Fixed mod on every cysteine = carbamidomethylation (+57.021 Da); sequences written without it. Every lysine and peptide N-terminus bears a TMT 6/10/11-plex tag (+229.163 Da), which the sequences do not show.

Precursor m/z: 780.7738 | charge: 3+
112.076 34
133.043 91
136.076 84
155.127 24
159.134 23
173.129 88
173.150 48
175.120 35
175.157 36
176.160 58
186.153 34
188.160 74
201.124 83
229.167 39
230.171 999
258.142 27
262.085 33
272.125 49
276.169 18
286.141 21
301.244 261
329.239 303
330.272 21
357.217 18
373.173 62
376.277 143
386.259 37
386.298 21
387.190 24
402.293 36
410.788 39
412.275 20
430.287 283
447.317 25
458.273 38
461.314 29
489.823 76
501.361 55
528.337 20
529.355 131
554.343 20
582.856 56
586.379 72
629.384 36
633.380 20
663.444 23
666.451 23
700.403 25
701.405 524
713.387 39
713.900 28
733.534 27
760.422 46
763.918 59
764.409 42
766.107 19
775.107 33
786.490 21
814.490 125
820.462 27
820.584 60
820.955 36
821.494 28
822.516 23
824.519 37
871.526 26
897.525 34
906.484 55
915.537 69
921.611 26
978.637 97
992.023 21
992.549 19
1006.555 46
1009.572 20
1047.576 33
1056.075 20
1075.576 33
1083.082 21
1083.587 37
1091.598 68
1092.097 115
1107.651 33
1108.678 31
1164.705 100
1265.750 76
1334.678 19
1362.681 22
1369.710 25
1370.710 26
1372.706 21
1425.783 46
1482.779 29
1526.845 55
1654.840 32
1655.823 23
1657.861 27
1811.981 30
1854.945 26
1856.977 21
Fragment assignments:
133.043	Imm-C(cam)
173.129	internal TV-CO
201.124	internal TV
230.171	tag ion
262.085	internal TC
272.125	internal VGD
286.141	internal GDI
301.244	a1
329.239	b1
373.173	internal TVGD
376.277	y1
387.190	internal GDIT
402.293	a2
410.788	y3^2
412.275	b2-H2O
430.287	b2
461.314	y4^2
489.823	y5^2
501.361	a3
529.355	b3
554.343	y6^2
582.856	y7^2
586.379	b4
633.380	y8^2
701.405	b5
713.387	y9^2
733.534	y2
763.918	y10^2
775.107	parent-NH3^3
786.490	a6
814.490	b6
820.462	y11^2
897.525	b7-H2O
906.484	y13^2
915.537	b7
921.611	y4
978.637	y5
1047.576	a8
1075.576	b8
1164.705	y7
1265.750	y8
1334.678	a11
1362.681	b11
1425.783	y9
Putative IDs:
* VTVGDITCTGEGTSKK | near certain
Modified residues: only the fixed ones
Precursor error: +0.9 ppm
Matched intensity: 70%
Bond coverage: 15 of 15
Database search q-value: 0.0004
Protein's organism: Mus musculus
Observed mass: 2339.300 Da
Order taken from the database: none

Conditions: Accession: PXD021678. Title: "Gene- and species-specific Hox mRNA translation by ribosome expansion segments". Sampled organism(s): Mus musculus. Recorded for this sample: strain: C3H/10T1/2; material: cell lysate; extract: 4xS1m aptamer RNA pulldown, RNase A eluate. Peptides were generated by digestion with trypsin. Peptides were fragmented with HCD and the spectra were recorded on LTQ Orbitrap Elite.